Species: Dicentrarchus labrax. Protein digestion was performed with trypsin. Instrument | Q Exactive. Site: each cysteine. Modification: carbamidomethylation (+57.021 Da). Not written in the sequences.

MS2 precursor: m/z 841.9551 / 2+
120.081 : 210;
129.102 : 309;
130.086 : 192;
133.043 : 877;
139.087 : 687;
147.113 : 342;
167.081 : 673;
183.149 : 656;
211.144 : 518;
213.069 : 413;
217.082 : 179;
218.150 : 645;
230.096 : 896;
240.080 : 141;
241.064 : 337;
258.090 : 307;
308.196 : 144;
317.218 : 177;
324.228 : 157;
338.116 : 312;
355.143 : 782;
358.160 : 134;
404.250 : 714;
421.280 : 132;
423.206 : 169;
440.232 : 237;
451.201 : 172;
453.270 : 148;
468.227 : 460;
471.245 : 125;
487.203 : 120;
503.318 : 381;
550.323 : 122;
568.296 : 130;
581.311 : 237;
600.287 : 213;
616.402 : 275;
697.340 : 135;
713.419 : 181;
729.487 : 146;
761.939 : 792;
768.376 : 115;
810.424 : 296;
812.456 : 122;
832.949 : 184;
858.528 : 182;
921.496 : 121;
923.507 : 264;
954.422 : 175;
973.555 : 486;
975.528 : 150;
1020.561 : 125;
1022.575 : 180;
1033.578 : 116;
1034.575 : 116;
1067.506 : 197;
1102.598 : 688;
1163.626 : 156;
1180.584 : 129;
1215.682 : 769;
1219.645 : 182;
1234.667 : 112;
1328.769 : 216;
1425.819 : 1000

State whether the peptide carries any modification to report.
No, none.

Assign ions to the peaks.
147.11 -> y_1 +K, 218.15 -> y_2 +A, 317.22 -> y_3 +V, 404.25 -> y_4 +S, 503.32 -> y_5 +V, 616.40 -> y_6 +L, 729.49 -> y_7 +L, 858.53 -> y_8 +E, 973.56 -> y_9 +D, 1102.60 -> y_10 +E, 1215.68 -> y_11 +L, 1328.77 -> y_12 +L, 1425.82 -> y_13 +P, 713.42 -> y_13^2, 761.94 -> y_14^2 +P, 258.09 -> b_2 +CP, 355.14 -> b_3 +P, 468.23 -> b_4 +L, 581.31 -> b_5 +L, 954.42 -> b_8 +EDE, 1067.51 -> b_9 +L, 1180.58 -> b_10 +L, 129.10 -> y_1-18, 130.09 -> y_1-17, 240.08 -> b_2-18, 133.04 -> a_1, 230.10 -> a_2, 440.23 -> a_4, 832.95 -> prec-18^2, 183.15 -> internal PL-28, 211.14 -> internal PL, 308.20 -> internal PPL, 324.23 -> internal PLL, 358.16 -> internal LED, 421.28 -> internal PPLL, 453.27 -> internal PLLE, 471.25 -> internal LLED, 487.20 -> internal LEDE, 550.32 -> internal PPLLE, 568.30 -> internal PLLED, 697.34 -> internal PLLEDE

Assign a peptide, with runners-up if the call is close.
- CPPLLEDELLVSVAK - 0.98

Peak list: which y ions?
y1, y2, y3, y4, y5, y6, y7, y8, y9, y10, y11, y12, y13 and y14.

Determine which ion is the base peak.
The peak at m/z 1425.819 comes from y_13, that is, the last 13 residues (PLLEDELLVSVAK), charge 1+.

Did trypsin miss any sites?
The peptide contains none.

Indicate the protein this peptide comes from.
NADP-dependent oxidoreductase domain-containing protein (A0A8C4FD51), residues 233 to 247 (shared; other genes: 2).